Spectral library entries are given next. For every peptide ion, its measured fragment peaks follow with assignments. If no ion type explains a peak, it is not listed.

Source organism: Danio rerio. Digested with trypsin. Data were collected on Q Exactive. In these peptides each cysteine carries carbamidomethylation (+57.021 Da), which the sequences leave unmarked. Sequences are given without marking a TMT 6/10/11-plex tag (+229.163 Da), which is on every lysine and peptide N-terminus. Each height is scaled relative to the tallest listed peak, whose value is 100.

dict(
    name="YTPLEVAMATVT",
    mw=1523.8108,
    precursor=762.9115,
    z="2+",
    masses=[230.170, 393.235, 494.283, 704.418, 805.466, 833.461, 932.528, 1003.567],
    heights=[6.5, 15.0, 24.9, 33.2, 5.9, 100.0, 15.1, 20.6],
    annotation=["whole tag", "b1", "b2", "b4", "a5", "b5", "b6", "b7"]
)
Assignment confidence: 0.99

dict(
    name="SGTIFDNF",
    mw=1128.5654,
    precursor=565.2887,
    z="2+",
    masses=[120.081, 230.171, 317.203, 374.224, 447.278, 475.272, 560.362, 570.345, 588.355, 850.450],
    heights=[100.0, 15.1, 4.6, 12.9, 21.7, 51.3, 21.5, 4.3, 23.4, 12.3],
    annotation=["immonium F", "whole tag", "b1", "b2", "a3", "b3", "a4", "b4-H2O", "b4", "b6"]
)
Assignment confidence: 0.99